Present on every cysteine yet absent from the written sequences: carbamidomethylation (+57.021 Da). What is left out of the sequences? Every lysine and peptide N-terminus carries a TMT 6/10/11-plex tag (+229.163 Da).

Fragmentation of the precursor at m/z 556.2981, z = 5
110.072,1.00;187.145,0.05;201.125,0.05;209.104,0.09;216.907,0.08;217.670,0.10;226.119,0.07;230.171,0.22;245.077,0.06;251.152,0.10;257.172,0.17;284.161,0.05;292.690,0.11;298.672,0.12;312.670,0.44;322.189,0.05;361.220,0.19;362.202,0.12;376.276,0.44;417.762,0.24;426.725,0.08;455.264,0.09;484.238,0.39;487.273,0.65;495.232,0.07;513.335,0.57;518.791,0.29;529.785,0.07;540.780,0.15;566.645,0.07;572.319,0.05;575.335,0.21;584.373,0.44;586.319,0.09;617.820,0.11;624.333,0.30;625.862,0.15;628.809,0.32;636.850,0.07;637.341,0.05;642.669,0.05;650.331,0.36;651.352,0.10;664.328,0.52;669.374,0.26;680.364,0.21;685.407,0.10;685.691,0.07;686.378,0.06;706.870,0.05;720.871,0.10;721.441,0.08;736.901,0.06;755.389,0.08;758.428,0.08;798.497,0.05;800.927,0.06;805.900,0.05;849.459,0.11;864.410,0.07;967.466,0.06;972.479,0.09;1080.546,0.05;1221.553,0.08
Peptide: AADHVEDLPGALSTLSDLHAHK with a sodium ion in place of a proton (+21.982 Da); the site is not settled 90%
Peak identities:
376.276: y1+
513.335: y2+
257.172: y2++
584.373: y3+
292.690: y3++
721.441: y4+
361.220: y4++
417.762: y5++
529.785: y7++
586.319: y8++
636.850: y9++
680.364: y10++
736.901: y11++
800.927: y13++
849.459: y14++
566.645: y14+++
685.691: y17+++
487.273: b3+
624.333: b4+
312.670: b4++
362.202: b5++
426.725: b6++
967.466: b7+
484.238: b7++
1080.546: b8+
540.780: b8++
617.820: b10++
972.479: b17++
201.125: internal-LS
209.104: internal-HA
226.119: internal-PGA
245.077: internal-ED
251.152: internal-LH
322.189: internal-LHA
110.072: Imm-H
230.171: tag ion

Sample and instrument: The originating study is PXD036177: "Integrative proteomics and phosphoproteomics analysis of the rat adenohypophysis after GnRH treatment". Sample organism: Rattus norvegicus. Sample details: material: adenohypophysis; multiplexed conditions: negative control and GnRH (gonadorelin) treated. Digested with trypsin. The instrument was Q Exactive HF, and the fragmentation method was HCD.